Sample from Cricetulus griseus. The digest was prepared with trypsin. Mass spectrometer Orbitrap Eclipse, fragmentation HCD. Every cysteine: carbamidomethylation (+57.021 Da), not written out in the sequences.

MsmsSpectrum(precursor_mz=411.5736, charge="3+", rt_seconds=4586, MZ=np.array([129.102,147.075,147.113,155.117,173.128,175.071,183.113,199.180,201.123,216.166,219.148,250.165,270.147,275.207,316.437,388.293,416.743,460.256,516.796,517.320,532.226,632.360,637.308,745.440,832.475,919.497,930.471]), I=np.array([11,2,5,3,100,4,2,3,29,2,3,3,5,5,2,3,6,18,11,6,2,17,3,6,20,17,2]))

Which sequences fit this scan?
{"SLLSSLDELKK": "99%"}

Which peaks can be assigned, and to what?
173.128 → a2+
201.123 → b2+
832.475 → y7+
460.256 → y8++
919.497 → y8+
632.360 → y5+
129.102 → y1-H2O+
516.796 → y9++
416.743 → y7++
745.440 → y6+
147.113 → y1+
275.207 → y2+
175.071 → internal SS
250.165 → y4-H2O++
388.293 → y3+
183.113 → b2-H2O+
147.075 → internal SS-CO